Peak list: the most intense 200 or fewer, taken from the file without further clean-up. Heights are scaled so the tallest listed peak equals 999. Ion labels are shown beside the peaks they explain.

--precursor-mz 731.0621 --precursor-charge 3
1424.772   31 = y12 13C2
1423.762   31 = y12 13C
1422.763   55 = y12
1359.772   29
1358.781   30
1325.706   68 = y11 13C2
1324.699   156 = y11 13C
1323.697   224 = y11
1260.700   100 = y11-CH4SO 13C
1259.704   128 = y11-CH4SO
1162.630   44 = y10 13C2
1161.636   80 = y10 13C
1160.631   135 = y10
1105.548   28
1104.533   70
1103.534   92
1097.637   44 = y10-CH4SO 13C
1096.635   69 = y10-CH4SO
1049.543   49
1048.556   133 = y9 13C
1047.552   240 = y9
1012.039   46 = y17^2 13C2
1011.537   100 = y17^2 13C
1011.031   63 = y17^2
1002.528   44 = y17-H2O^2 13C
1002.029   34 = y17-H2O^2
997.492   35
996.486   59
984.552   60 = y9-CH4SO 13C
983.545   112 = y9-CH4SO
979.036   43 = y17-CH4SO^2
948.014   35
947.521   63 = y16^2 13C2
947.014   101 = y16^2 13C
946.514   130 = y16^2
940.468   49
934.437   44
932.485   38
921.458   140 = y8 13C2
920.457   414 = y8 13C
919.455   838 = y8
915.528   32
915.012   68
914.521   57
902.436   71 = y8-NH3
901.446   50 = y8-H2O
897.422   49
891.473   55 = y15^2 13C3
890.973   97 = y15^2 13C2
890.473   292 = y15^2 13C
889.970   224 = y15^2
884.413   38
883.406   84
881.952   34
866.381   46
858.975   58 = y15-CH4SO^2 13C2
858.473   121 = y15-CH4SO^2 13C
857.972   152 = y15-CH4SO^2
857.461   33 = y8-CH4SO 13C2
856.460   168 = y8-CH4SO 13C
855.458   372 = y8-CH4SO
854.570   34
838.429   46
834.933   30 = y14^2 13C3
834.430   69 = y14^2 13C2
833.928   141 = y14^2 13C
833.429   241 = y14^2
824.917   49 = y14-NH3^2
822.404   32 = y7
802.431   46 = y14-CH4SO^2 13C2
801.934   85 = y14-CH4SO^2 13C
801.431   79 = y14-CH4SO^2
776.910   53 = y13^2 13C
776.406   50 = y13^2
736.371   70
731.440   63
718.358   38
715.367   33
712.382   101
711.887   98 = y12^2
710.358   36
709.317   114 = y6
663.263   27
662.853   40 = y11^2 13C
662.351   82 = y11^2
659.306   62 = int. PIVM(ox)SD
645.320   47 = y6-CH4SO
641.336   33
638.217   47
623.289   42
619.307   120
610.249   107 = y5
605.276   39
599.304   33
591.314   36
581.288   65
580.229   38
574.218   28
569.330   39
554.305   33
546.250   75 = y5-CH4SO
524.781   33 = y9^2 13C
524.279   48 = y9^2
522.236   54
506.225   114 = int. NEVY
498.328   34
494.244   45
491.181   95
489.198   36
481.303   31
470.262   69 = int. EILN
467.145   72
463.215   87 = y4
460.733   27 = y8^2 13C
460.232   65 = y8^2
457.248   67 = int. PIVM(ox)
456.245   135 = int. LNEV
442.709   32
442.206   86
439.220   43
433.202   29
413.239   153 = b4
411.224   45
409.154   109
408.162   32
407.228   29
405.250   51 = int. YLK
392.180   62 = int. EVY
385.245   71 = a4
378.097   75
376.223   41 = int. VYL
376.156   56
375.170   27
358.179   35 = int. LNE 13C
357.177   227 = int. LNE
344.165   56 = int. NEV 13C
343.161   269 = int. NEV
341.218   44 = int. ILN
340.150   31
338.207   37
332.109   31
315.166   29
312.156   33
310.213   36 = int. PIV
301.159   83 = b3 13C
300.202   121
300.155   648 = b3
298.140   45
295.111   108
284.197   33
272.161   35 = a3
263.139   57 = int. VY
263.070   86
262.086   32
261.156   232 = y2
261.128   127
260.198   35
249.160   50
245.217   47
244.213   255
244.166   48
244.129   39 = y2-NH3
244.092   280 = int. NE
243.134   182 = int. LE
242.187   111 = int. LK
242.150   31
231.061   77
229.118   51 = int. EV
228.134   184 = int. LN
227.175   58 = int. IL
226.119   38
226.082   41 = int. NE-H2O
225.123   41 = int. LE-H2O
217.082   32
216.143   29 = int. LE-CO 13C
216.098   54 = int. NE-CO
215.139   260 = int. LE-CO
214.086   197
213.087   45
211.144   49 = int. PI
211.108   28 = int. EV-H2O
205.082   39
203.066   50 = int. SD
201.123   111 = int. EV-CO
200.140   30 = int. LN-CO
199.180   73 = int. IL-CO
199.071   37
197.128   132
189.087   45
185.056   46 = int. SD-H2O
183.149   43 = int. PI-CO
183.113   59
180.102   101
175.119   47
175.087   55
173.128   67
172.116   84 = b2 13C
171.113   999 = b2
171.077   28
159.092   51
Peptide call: GLEILNEVYLKPIVM(ox)SDNK - 0.99
Modifications: oxidation on M15
Chemical formula: C98H163N23O31S
Monoisotopic mass: 2190.1606 Da
Mass error: +1.8 ppm
Bond coverage: 15 of 18
Neutral mass: 2190.164 Da
Order taken from the database: G1-L2, S16-D17, N18-K19

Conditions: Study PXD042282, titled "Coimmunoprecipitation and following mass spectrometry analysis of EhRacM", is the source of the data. Sample from Entamoeba histolytica HM-1:IMSS. Conditions of this sample: strain: HM-1:IMSS; material: trophozoites; genotype: empty vector (pEhEx-HA mock); treatment: DSP crosslinking; medium: BIS medium; extract: anti-HA co-immunoprecipitation eluate. The protease here was trypsin. The data come from Orbitrap Fusion Lumos.